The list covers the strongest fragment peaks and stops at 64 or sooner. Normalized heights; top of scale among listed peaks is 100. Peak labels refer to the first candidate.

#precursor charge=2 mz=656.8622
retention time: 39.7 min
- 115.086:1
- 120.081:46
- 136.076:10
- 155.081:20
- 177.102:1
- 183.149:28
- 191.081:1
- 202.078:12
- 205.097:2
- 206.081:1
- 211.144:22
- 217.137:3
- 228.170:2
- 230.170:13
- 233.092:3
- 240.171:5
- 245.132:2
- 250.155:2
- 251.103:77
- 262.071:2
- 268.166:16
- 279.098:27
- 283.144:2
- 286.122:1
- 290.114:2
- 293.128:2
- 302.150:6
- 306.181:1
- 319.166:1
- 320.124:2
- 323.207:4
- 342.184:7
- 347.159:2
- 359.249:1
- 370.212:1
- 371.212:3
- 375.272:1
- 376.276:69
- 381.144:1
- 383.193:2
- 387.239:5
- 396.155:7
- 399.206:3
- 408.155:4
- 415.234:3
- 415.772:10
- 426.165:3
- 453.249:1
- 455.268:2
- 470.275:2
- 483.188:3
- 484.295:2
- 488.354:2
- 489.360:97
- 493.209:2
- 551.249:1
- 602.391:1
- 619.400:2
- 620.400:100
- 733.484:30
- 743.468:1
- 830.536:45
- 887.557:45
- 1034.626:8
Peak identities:
376.276	y1 +K[TMT6plex]
489.360	y2 +L
620.400	y3 +M
733.484	y4 +L
830.536	y5 +P
415.772	y5²⁺
887.557	y6 +G
1034.626	y7 +F
279.098	b2 +DY
426.165	b3 +F
483.188	b4 +G
359.249	y1-NH3
602.391	y3-H2O
408.155	b3-H2O
251.103	a2
155.081	internal GP
177.102	internal FG-CO
183.149	internal PL-CO
205.097	internal FG
211.144	internal PL
217.137	internal LM-CO
245.132	internal LM
268.166	internal GPL
302.150	internal FGP
342.184	internal PLM
399.206	internal GPLM
415.234	internal FGPL
455.268	internal PLML
120.081	imm(F)
136.076	imm(Y)
230.170	cleaved tag
Proposed peptide: DYFGPLMLK[TMT6plex], near certain, 99%
Modifications: a TMT 6/10/11-plex tag on K9 | Molecular formula: C60[13C]4H98N11[15N]O15S | Precursor error: -0.1 ppm | Explained intensity: 89% | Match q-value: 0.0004 | Measured neutral mass: 1311.710 Da | Order not shown by the fragments: D1-Y2

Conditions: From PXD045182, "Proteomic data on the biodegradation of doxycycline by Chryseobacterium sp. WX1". organism=Chryseobacterium sp. P567. Recorded for this sample: strain: WX1; material: cells; time: 24 h; medium: doxycycline degradation medium. Enzyme used for proteolysis: trypsin. Spectra from Orbitrap Exploris 480, fragmentation method HCD.